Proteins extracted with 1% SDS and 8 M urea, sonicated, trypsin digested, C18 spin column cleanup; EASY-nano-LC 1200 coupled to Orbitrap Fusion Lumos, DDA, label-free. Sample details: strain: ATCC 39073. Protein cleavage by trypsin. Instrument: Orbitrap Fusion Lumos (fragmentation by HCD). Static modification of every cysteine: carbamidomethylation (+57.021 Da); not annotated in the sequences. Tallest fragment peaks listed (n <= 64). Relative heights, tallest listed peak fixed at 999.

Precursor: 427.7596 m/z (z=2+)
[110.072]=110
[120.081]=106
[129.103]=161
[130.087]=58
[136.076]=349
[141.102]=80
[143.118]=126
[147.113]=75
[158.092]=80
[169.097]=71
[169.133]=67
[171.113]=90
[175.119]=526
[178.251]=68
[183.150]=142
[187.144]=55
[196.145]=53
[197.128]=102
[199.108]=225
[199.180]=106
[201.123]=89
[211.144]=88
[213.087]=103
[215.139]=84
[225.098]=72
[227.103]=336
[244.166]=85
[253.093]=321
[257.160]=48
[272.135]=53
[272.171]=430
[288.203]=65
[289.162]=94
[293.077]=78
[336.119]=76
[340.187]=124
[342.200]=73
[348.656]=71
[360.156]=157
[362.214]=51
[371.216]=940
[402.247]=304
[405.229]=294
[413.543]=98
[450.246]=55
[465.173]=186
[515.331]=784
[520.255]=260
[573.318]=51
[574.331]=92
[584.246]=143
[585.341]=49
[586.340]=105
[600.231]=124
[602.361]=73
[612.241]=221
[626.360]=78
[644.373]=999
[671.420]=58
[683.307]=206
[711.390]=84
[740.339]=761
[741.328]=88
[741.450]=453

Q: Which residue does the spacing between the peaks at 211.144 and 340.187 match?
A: The residue mass of glutamate (E) is 129.043, which matches the gap of 129.043.

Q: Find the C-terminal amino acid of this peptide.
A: R = arginine.

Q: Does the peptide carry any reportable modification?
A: No.

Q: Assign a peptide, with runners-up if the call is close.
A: {"LPEIINR": "confident"}

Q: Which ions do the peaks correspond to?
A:
158.09: y1-NH3
175.12: y1
183.15: a2
211.14: b2
272.14: y2-NH3
289.16: y2
340.19: b3
362.21: y6-H2O(2+)
371.22: y6(2+)
402.25: y3
515.33: y4
626.36: y5-H2O
644.37: y5

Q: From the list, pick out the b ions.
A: b2 and b3.

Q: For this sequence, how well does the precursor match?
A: The m/z calculates to 427.7584, so the error is +2.9 ppm.

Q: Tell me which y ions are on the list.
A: y1, y2, y3, y4, y5 and y6.

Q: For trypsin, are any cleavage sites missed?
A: Zero.